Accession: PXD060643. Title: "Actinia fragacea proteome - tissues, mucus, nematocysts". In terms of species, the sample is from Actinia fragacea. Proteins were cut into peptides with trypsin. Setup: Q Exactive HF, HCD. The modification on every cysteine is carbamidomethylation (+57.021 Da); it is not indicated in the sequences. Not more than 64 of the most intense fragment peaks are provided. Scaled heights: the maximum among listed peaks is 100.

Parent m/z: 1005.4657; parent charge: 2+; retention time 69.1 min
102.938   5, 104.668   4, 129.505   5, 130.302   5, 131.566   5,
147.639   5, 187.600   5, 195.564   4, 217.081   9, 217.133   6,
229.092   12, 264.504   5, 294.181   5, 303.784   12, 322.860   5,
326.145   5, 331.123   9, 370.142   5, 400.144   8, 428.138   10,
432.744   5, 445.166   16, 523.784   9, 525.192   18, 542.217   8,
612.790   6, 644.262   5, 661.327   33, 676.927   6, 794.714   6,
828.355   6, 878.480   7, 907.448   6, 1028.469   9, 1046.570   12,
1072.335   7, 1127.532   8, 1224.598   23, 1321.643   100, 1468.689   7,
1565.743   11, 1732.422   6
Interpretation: SENNPFPPGYSYYSIFK
Confidence: very strong
Mass error: -1.9 ppm
Backbone bonds with an ion: 9 of 16
Protein match: Endothelin-converting enzyme 1-like (LOC116308839, A0A6P8J544)
Neutral mass: 2008.917 Da
Cleavage: one end was not made by the enzyme
Fragment assignments: 294.181 = y2 | 907.448 = y7 | 1127.532 = y9 | 1224.598 = y10 | 612.790 = y10++ | 1321.643 = y11 | 661.327 = y11++ | 1468.689 = y12 | 1565.743 = y13 | 217.081 = b2 | 331.123 = b3 | 445.166 = b4 | 542.217 = b5 | 428.138 = b4-NH3 | 525.192 = b5-NH3 | 229.092 = internal-NN | 326.145 = internal-NNP